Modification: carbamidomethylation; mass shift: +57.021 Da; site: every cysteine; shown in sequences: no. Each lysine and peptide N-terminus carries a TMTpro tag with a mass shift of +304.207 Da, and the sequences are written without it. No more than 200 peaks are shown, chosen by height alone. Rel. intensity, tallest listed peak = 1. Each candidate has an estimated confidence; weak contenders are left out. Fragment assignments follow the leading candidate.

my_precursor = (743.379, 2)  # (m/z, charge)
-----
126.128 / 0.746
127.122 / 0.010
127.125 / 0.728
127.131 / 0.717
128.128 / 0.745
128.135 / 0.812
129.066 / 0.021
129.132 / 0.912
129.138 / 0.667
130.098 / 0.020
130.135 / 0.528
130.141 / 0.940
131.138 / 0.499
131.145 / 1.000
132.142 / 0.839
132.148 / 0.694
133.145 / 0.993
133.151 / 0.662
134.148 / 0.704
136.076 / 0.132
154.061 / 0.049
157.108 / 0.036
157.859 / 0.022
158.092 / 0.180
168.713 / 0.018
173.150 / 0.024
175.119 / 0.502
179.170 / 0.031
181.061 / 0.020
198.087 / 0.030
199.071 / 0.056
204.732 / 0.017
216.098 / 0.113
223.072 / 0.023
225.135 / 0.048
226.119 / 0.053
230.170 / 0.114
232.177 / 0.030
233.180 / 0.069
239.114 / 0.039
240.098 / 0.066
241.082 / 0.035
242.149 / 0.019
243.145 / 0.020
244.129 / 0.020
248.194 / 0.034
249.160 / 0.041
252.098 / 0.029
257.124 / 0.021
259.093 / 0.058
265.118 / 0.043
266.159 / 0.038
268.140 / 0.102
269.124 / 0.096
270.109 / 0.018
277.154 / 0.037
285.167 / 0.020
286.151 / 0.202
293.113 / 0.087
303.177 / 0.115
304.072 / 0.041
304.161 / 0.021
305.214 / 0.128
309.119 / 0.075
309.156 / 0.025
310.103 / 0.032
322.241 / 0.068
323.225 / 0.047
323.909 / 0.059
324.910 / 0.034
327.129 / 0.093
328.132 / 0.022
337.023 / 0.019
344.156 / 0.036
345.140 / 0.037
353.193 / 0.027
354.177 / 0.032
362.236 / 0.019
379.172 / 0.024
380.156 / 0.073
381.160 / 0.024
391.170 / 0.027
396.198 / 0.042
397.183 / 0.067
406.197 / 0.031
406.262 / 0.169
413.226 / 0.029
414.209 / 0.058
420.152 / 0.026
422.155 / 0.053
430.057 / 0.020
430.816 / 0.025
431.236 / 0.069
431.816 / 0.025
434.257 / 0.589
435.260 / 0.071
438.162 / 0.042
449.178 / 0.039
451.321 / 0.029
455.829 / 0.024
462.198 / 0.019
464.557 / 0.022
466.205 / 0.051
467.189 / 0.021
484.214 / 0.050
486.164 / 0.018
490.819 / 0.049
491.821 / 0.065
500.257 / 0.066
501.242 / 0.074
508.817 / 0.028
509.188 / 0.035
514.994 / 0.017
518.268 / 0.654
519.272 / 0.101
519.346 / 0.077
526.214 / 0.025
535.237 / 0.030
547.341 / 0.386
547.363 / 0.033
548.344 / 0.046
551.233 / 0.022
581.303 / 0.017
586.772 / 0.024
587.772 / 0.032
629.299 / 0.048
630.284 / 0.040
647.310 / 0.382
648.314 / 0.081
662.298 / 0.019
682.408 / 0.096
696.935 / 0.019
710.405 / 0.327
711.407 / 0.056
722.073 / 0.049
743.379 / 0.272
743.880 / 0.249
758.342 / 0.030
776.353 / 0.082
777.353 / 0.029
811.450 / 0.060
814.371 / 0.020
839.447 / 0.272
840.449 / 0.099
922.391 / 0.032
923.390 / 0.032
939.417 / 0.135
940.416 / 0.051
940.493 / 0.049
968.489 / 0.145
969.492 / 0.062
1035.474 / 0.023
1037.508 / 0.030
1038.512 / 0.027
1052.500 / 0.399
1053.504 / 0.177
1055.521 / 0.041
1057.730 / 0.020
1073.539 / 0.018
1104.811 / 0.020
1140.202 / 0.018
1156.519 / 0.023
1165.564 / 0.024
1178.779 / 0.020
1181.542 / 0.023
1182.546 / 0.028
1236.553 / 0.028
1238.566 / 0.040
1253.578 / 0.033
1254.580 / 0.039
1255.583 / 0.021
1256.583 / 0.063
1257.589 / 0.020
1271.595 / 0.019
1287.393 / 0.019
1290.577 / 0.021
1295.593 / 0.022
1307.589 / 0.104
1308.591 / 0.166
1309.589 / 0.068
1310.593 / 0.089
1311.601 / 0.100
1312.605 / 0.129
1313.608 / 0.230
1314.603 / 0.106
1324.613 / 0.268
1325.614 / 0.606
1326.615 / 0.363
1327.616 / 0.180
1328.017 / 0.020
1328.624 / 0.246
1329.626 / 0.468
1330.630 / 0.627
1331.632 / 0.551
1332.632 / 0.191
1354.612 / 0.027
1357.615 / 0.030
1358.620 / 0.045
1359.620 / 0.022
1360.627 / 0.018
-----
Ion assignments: [(126.128, "tag reporter"), (127.122, "tag reporter"), (127.125, "tag reporter"), (127.131, "tag reporter"), (128.128, "tag reporter"), (128.135, "tag reporter"), (129.132, "tag reporter"), (129.138, "tag reporter"), (130.135, "tag reporter"), (130.141, "tag reporter"), (131.138, "tag reporter"), (131.145, "tag reporter"), (132.142, "tag reporter"), (132.148, "tag reporter"), (133.145, "tag reporter"), (133.151, "tag reporter"), (134.148, "tag reporter"), (136.076, "Y immonium"), (157.108, "y1-H2O"), (158.092, "y1-NH3"), (175.119, "y1"), (198.087, "internal-SQ-H2O"), (216.098, "internal-SQ"), (241.082, "internal-EE-H2O"), (249.160, "internal-LY-CO"), (257.124, "internal-QQ"), (259.093, "internal-EE"), (265.118, "internal-YE-CO"), (277.154, "internal-LY"), (285.167, "y2-H2O"), (286.151, "y2-NH3"), (293.113, "internal-YE"), (303.177, "y2"), (305.214, "intact tag"), (327.129, "internal-ESQ-H2O"), (328.132, "internal-ESQ-H2O iso1"), (344.156, "internal-SQQ"), (345.140, "internal-ESQ"), (406.197, "internal-LYE"), (406.262, "a1"), (413.226, "y3-H2O"), (414.209, "y3-NH3"), (422.155, "internal-YEE"), (431.236, "y3"), (434.257, "b1"), (435.260, "b1 iso1"), (500.257, "y4-H2O"), (501.242, "y4-NH3"), (509.188, "internal-YEES"), (518.268, "y4"), (519.272, "y4 iso1"), (519.346, "a2"), (535.237, "internal-LYEE"), (547.341, "b2"), (548.344, "b2 iso1"), (629.299, "y5-H2O"), (630.284, "y5-NH3"), (647.310, "y5"), (648.314, "y5 iso1"), (682.408, "a3"), (710.405, "b3"), (711.407, "b3 iso1"), (743.379, "precursor^2"), (743.880, "precursor^2 iso1"), (758.342, "y6-H2O"), (776.353, "y6"), (777.353, "y6 iso1"), (811.450, "a4"), (839.447, "b4"), (840.449, "b4 iso1"), (922.391, "y7-NH3"), (923.390, "y7-NH3 iso1"), (939.417, "y7"), (940.416, "y7 iso1"), (940.493, "a5"), (968.489, "b5"), (969.492, "b5 iso1"), (1035.474, "y8-NH3"), (1037.508, "b6-H2O"), (1038.512, "b6-H2O iso1"), (1052.500, "y8"), (1053.504, "y8 iso1"), (1055.521, "b6"), (1165.564, "b7-H2O")]
Peptide candidates:
#1 ELYEESQQR, 0.99
Elemental formula: C57[13C]7H101N15[15N]2O23
Explained intensity: 72%
Precursor neutral mass: 1484.743 Da
Order not shown by the fragments: none

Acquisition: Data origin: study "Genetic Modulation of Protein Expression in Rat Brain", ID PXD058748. The sample is from Rattus norvegicus. Sample details: material: whole brain. Protease: trypsin. The fragmentation method was HCD, and the measurements were made on Orbitrap Fusion.